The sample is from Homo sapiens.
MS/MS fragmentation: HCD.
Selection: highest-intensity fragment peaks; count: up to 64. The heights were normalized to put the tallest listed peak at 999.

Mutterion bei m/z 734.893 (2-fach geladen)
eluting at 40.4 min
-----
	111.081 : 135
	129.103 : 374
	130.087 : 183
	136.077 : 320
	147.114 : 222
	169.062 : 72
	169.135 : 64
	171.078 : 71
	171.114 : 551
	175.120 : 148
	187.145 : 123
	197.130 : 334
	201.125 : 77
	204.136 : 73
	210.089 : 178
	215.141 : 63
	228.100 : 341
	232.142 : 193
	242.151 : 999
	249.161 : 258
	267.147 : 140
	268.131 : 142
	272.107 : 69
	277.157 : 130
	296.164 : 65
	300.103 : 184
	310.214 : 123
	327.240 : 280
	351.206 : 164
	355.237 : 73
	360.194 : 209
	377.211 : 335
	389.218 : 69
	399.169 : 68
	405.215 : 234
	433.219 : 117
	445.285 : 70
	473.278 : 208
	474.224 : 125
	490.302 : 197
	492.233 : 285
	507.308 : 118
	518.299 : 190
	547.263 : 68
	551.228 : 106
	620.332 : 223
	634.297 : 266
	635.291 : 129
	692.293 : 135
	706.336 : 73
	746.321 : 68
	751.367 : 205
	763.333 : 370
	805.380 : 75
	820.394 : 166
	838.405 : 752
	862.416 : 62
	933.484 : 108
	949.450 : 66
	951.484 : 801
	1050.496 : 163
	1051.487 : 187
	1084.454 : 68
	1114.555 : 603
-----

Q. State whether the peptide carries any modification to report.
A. No reportable modification.

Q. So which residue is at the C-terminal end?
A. That is lysine (K).

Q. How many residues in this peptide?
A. Number of residues: 13.

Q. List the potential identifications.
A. LGALYLSMKDTEK
Probability: 99%
Runners-up: nothing close

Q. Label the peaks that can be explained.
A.
- b3, 242.151
- y8, 951.484
- y7, 838.405
- y9, 1114.555
- b2, 171.114
- y1-H2O, 129.103
- y3, 377.211
- imm. Y, 136.077
- y4, 492.233
- a4, 327.240
- internal-LY-CO, 249.161
- internal-GALY, 405.215
- y5, 620.332
- y1, 147.114
- y6, 751.367
- a5, 490.302
- b5, 518.299
- y1-NH3, 130.087
- y7-H2O, 820.394
- internal-LY, 277.157
- y4-H2O, 474.224
- y8-H2O, 933.484
- internal-LS, 201.125
- b4, 355.237

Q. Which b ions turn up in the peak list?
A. b2, b3, b4 and b5.

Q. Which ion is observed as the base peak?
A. m/z 242.151 is b3: the first 3 residues (LGA), charge 1+.

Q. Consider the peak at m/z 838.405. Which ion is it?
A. For m/z 838.405, the assignment is y7: the last 7 residues (SMKDTEK), charge 1+.